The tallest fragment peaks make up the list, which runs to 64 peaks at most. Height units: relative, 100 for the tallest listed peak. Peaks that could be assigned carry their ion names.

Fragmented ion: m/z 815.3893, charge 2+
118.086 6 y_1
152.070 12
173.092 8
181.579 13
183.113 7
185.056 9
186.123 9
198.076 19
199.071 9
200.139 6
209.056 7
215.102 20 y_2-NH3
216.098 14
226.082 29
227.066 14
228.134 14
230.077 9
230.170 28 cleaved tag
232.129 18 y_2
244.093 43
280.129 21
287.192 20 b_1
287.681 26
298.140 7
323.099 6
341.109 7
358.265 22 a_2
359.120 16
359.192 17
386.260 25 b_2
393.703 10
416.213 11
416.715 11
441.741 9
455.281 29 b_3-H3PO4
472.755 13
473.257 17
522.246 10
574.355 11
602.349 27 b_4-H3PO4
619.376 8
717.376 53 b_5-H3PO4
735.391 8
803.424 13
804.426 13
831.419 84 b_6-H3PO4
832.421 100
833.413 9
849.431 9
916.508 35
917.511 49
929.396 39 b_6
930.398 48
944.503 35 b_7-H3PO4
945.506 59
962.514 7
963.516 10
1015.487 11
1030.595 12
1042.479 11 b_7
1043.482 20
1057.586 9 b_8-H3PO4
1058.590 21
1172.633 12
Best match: [TMT6plex]-GVS[Phospho]FDNLLNENV 99%
Modifications: a TMT 6/10/11-plex tag on the N-terminus and phosphorylation on S3 | Molecular formula: C65[13C]4H110N16[15N]O26P | Matched intensity: 33% | Bond coverage: 6 of 11 | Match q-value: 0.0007 | Protein: ER lumen protein retaining receptor 1, putative (PF3D7_1330400.1, Q8IE22) | Organism: Plasmodium falciparum

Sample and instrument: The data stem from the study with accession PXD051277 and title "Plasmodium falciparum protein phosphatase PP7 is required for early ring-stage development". The sample was sourced from Plasmodium falciparum 3D7. Sample details: strain: 3D7 DiCre PP7-HA:loxP; material: schizonts (saponin-lysed parasite pellet); medium: RPMI 1640 with Albumax II in human erythrocytes; extract: SMOAC phosphopeptide enrichment, basic reversed-phase fractionation; tmt channels: vehicle (DMSO) vs rapamycin-induced PP7 disruption, 5 each; fraction: fraction 4. The digesting enzyme was trypsin. Which instrument and fragmentation? Orbitrap Eclipse and HCD.